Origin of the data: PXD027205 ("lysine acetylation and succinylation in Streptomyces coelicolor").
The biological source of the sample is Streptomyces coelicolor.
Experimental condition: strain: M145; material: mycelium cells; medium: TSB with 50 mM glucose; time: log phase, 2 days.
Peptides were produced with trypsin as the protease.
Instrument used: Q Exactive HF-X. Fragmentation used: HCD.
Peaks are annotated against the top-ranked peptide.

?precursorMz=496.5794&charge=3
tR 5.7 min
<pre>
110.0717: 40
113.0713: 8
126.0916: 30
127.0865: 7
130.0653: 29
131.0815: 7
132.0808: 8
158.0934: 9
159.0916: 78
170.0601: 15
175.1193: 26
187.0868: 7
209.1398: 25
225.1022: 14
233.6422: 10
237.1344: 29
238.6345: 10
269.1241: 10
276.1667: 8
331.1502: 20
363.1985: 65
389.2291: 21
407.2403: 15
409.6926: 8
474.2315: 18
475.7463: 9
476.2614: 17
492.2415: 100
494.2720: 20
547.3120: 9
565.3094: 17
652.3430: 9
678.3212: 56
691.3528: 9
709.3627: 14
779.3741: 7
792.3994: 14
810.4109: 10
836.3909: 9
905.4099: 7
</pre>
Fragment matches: y4 (492.2415), Imm-W (159.0916), y3 (363.1985), y5 (678.3212), Imm-H (110.0717), Imm-K(ac)-NH3 (126.0916), b2 (237.1344), y1 (175.1193), a2 (209.1398), b3-H2O (389.2291), y5-NH3²⁺ (331.1502), b4 (494.2720), y4-H2O (474.2315), b5 (565.3094), b4-H2O (476.2614), b3 (407.2403), b8-H2O (792.3994), b7 (709.3627), b8 (810.4109), b4-H2O²⁺ (238.6345), b6 (652.3430), y7 (836.3909), b7-H2O (691.3528), y1-NH3 (158.0934), y2 (276.1667), y7-H2O²⁺ (409.6926), y8-H2O (905.4099), y6 (779.3741)
Likeliest peptide: HVK[Acetyl]SASGTWESTR (0.99)
Chemical formula: C63H98N20O22 | Calculated mass: 1486.7165 Da | Mass error: -0.1 ppm | Intensity explained: 84% | Cleavages seen: 11 of 12 | Source protein: L-ectoine synthase (ectC, Q93RW0) | Residues: 15-27